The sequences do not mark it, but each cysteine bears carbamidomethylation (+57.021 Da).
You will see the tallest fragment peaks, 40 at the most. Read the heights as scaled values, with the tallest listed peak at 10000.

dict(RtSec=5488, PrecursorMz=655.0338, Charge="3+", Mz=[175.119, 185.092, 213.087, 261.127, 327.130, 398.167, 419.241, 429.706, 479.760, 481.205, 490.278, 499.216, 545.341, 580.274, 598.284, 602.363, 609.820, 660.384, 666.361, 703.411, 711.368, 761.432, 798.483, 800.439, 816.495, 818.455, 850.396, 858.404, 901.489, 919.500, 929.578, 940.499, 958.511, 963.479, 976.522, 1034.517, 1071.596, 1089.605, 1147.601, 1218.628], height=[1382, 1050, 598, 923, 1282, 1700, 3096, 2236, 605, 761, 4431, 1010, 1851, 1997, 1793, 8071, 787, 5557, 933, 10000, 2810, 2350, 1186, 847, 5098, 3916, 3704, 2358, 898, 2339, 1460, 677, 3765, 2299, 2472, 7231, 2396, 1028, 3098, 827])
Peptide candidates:
1) KSQYLDDIAILTGGTVIR (confidence 0.90)
Mods: none
Chemical formula: C87H147N23O28
Theoretical neutral mass: 1962.0786 Da
Bonds covered: 8 of 17
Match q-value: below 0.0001
Precursor neutral mass: 1962.080 Da
Residues whose order the peaks leave open: K1-D7, G14-I17
Peak assignments: 175.119 (y1), 545.341 (y5), 602.363 (y6), 703.411 (y7), 798.483 (y8-H2O), 816.495 (y8), 850.396 (b7), 929.578 (y9), 963.479 (b8), 1034.517 (b9), 1147.601 (b10)

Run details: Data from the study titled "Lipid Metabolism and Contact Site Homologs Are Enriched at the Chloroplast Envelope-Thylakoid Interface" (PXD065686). organism=Lathyrus oleraceus. Sample conditions: material: chloroplast membrane fraction; extract: sucrose gradient membrane fraction, in-gel tryptic digest. Digested with trypsin. Spectra from Orbitrap Eclipse.